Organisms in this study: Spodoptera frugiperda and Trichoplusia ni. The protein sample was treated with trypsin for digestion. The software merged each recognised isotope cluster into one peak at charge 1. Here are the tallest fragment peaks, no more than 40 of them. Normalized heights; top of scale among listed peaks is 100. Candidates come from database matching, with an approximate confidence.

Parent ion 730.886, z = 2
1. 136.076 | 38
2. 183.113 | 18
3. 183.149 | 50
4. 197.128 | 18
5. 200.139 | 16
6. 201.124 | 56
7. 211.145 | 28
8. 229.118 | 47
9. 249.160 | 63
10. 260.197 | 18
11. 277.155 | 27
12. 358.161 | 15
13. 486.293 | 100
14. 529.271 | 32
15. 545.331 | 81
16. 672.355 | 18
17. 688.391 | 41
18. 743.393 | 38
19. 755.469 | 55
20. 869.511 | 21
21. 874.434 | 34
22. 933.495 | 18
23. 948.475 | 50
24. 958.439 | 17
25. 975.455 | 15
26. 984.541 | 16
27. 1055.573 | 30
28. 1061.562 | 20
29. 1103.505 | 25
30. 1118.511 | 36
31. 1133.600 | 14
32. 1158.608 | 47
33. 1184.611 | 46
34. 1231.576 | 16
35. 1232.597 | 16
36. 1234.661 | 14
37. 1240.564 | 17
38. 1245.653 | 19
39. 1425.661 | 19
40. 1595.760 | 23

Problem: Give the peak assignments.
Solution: [(260.197, "y2"), (545.331, "y5"), (755.469, "y7"), (869.511, "y8"), (984.541, "y9"), (1055.573, "y10"), (1184.611, "y11"), (277.155, "b2"), (249.160, "a2"), (136.076, "imm Y")]

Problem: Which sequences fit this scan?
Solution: LYEADNPLPTSLK
Probability: 99%
Alternative assignments: none close

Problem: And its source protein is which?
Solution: DmX-like protein 2 isoform X1 (LOC113503468, A0A7E5WLM7, Trichoplusia ni), residues 1867 to 1879.

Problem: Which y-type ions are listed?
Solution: y2, y5, y7, y8, y9, y10 and y11.

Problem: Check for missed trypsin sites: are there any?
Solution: No missed sites.